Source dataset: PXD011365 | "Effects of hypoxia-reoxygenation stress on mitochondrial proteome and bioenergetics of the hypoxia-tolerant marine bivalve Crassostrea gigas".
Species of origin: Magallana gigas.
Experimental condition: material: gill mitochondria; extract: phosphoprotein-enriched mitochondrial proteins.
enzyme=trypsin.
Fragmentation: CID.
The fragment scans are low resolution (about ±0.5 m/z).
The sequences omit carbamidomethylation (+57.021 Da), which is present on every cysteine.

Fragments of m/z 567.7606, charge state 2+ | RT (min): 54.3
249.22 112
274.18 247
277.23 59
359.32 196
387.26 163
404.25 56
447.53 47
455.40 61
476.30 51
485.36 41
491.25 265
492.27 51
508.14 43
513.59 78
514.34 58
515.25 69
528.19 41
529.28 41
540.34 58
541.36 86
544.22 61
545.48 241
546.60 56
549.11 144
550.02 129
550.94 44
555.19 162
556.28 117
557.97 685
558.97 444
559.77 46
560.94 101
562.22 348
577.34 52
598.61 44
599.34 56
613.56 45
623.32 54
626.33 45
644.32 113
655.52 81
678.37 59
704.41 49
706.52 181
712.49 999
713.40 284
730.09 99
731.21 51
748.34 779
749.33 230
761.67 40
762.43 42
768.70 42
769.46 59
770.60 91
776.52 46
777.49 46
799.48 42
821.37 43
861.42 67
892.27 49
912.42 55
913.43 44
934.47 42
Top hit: TGDIWASNDR (99%)
Mods: none
Elemental formula: C47H71N15O18
Theoretical neutral mass: 1133.5102 Da
Cleavages seen: 5 of 9
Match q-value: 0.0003
Residues whose order the peaks leave open: T1-D3, N8-R10
Annotation: 404.25 -> y3; 491.25 -> y4; 562.22 -> y5; 748.34 -> y6; 861.42 -> y7; 274.18 -> b3; 387.26 -> b4; 644.32 -> b6; 544.22 -> y5-H2O; 555.19 -> b5-H2O; 626.33 -> b6-H2O; 492.27 -> y4+i; 749.33 -> y6+i